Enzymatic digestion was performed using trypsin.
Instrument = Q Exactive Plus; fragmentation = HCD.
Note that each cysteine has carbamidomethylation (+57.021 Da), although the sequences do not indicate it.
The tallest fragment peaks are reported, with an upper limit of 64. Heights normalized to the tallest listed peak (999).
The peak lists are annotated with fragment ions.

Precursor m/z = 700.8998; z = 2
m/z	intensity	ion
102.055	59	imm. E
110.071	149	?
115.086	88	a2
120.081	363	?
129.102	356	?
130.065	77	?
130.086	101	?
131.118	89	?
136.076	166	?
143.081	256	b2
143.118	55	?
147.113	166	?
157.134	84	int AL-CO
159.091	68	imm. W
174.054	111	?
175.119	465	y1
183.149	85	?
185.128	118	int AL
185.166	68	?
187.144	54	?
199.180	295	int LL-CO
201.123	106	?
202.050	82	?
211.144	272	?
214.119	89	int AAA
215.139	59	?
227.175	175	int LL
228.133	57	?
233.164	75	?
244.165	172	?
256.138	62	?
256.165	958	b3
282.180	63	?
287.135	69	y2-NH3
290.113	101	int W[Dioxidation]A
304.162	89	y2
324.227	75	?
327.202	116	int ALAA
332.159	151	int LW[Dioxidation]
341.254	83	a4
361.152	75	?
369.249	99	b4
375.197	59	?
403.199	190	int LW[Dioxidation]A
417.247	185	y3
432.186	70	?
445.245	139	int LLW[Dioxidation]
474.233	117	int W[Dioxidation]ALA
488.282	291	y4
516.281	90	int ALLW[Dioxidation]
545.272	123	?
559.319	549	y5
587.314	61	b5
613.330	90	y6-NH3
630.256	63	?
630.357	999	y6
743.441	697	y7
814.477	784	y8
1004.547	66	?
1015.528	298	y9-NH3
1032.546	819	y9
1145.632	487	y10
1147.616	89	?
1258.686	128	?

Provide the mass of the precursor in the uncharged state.
1399.785 Da, from (m/z − 1.00728) × 2.

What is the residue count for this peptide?
The peptide is 13 residues long.

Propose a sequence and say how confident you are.
#1 AALLW[Dioxidation]ALAAALER | probable

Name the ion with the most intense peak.
The ion y6 accounts for m/z 630.357: the last 6 residues (AAALER), charge 1+.